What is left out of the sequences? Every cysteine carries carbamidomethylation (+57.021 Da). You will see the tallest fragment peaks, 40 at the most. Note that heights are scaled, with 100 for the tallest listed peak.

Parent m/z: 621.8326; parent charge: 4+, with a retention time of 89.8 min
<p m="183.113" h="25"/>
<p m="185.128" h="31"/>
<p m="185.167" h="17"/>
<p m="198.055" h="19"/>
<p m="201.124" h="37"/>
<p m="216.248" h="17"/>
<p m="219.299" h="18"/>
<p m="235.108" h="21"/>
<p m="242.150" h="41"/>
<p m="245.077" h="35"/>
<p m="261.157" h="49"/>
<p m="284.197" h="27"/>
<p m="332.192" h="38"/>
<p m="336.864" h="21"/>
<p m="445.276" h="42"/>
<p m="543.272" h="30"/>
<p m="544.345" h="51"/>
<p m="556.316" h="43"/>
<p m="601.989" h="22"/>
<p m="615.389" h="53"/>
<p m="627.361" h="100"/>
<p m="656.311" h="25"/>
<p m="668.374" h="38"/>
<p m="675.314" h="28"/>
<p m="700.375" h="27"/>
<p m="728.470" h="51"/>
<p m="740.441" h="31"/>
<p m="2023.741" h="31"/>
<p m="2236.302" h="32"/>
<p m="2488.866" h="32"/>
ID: QELATMLQEDELQGAVLAVLANK
ID confidence: 0.90
Modifications: none
Chemical formula: C107H182N28O37S
Calculated monoisotopic mass: 2483.2941 Da
Share of listed intensity explained: 35%
Bonds covered: 7 of 22
Neutral mass: 2483.301 Da
Order taken from the database: Q1-T5, M6-V16, N22-K23
Peaks accounted for:
y2	261.157
y3	332.192
y4	445.276
y5	544.345
y6	615.389
y7	728.470
b5	543.272
b6-H2O	656.311
int AVL	284.197

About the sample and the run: The peptides result from digestion with trypsin. Spectra were acquired by HCD fragmentation.